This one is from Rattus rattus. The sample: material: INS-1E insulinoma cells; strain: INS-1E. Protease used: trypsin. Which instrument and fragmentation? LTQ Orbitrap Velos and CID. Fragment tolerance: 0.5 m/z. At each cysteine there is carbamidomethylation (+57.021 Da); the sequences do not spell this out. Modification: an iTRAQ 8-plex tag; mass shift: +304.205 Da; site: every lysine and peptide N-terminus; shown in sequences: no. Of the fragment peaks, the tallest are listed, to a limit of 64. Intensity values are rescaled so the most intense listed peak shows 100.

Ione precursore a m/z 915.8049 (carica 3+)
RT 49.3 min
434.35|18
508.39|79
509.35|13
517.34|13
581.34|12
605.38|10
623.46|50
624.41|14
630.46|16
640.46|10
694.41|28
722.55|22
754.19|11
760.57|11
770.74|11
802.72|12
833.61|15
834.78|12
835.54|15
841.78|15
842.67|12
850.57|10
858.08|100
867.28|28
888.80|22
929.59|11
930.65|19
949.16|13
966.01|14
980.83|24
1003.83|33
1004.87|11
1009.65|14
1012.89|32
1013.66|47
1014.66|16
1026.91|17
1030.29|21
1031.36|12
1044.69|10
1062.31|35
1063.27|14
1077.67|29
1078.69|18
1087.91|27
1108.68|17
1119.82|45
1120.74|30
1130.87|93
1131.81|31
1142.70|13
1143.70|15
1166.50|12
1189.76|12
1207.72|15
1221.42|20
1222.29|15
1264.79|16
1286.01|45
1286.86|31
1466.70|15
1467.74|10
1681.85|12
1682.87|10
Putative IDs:
- EM(+15.99)IPFAVVGSDHEYQVN(+0.98)GK | high
Modifications: oxidation on M2 and deamidation on N17
Chemical formula: C108[13C]14H189N29[15N]2O38S
Explained intensity: 52%
Neutral mass: 2744.393 Da
Residues the ladder does not order: P4-A6, S10-D11, G18-K19
Fragment matches: 858.08 b13-H2O(2+), 508.39 y2, 623.46 y3, 1013.66 y6, 1119.82 b17(2+), 1062.31 b16(2+), 1003.83 b15-H2O(2+), 1012.89 b15(2+), 867.28 b13(2+), 694.41 b3, 722.55 y4, 434.35 b1, 1108.68 b7, 1026.91 y16(2+), 1014.66 y6 13C, 1264.79 b9, 1207.72 b8, 1466.70 b11, 1009.65 b6, 624.41 y3 13C, 509.35 y2 13C, 1142.70 y7, 1189.76 b8-H2O, 802.72 b12(2+), 581.34 b2, 1467.74 b11 13C, 640.46 y8(2+), 605.38 y3-H2O, 850.57 y5